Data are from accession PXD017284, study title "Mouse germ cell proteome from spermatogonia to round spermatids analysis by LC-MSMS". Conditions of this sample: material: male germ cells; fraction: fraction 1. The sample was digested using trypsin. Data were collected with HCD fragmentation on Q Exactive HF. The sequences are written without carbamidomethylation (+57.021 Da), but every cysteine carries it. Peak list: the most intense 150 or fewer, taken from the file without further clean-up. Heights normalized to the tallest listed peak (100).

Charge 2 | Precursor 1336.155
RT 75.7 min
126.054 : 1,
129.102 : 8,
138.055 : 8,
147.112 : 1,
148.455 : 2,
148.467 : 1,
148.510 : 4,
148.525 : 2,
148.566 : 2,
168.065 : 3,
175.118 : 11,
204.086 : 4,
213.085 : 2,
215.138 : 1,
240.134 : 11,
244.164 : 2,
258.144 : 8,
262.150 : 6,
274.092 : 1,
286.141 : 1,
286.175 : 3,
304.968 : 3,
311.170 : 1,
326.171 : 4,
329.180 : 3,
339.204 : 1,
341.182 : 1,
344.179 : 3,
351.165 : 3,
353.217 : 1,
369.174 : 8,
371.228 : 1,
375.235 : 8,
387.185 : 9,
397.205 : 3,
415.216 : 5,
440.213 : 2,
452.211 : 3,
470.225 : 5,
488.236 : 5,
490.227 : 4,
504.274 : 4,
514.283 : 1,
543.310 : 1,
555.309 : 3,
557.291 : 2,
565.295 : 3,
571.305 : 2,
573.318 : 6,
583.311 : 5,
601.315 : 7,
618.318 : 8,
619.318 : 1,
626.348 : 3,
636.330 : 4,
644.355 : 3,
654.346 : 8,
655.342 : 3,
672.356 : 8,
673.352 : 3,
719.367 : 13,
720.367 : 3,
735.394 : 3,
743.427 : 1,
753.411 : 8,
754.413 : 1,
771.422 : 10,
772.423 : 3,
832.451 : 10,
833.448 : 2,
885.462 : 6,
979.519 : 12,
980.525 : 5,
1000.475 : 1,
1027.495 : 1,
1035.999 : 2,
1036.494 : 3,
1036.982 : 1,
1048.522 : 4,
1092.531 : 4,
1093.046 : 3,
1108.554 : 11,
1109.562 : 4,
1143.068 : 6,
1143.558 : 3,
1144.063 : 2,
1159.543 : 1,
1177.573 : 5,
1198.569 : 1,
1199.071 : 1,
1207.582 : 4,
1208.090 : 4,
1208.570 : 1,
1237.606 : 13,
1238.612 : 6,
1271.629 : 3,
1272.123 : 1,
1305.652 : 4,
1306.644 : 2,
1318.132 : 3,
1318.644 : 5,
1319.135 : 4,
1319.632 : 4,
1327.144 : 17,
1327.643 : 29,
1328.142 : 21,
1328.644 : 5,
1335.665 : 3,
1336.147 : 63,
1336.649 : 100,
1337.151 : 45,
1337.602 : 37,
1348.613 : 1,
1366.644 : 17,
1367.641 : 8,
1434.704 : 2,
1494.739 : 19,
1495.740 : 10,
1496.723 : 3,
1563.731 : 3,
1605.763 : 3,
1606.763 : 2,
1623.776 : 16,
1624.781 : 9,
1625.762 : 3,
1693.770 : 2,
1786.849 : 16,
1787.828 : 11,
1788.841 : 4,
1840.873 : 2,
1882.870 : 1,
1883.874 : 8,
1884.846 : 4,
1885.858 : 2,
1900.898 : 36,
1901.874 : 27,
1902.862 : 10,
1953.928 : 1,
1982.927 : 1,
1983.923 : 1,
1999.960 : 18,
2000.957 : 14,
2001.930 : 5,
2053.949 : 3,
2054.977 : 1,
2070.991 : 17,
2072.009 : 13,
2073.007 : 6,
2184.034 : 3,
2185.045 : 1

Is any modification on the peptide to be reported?
No.

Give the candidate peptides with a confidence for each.
EKETLAVNYEKEEEFLTNELSR
Probability: 99%

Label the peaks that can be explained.
y1 175.118
int. TL 215.138
b2-18 240.134
b2 258.144
y2 262.150
int. TLA 286.175
int. LTN-18 311.170
int. ETL-18 326.171
int. LTN 329.180
int. ETL 344.179
b3-18 369.174
y3 375.235
b3 387.185
int. ETLA 415.216
b4-18 470.225
b4 488.236
y4 504.274
a5 573.318
b5-18 583.311
b5 601.315
y5 618.318
y5 isotope 619.318
a6 644.355
b6-18 654.346
b6 672.356
y6 719.367
y6 isotope 720.367
a7 743.427
b7-18 753.411
b7-18 isotope 754.413
b7 771.422
b7 isotope 772.423
y7 832.451
y7 isotope 833.448
b8 885.462
y8 979.519
y8 isotope 980.525
y16^2 1000.475
b17^2 1027.495
y17^2 1035.999
y17^2 isotope 1036.494
b9 1048.522
y18^2 1092.531
y9 1108.554
y9 isotope 1109.562
y19^2 1143.068
b10-18 1159.543
b10 1177.573
y20-18^2 1198.569
y20-18^2 isotope 1199.071
y20^2 1207.582
y20^2 isotope 1208.090
y10 1237.606
y10 isotope 1238.612
y21^2 1271.629
y21^2 isotope 1272.123
b11 1305.652
precursor-18^2 1327.144
precursor-18^2 isotope 1327.643
precursor-18^2 2nd isotope 1328.142
precursor-18^2 3rd isotope 1328.644
precursor^2 1336.147
precursor^2 isotope 1336.649
precursor^2 2nd isotope 1337.151
y11-18 1348.613
y11 1366.644
y11 isotope 1367.641
b12 1434.704
y12 1494.739
y12 isotope 1495.740
b13 1563.731
y13-18 1605.763
y13-18 isotope 1606.763
y13 1623.776
y13 isotope 1624.781
y14 1786.849
y15-18 1882.870
y15-17 1883.874
y15 1900.898
y16-17 1982.927
y16-17 isotope 1983.923
y16 1999.960
y16 isotope 2000.957
y17-17 2053.949
y17 2070.991
y17 isotope 2072.009
y17 2nd isotope 2073.007

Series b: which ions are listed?
b2, b3, b4, b5, b6, b7, b8, b9, b10, b11, b12, b13 and b17.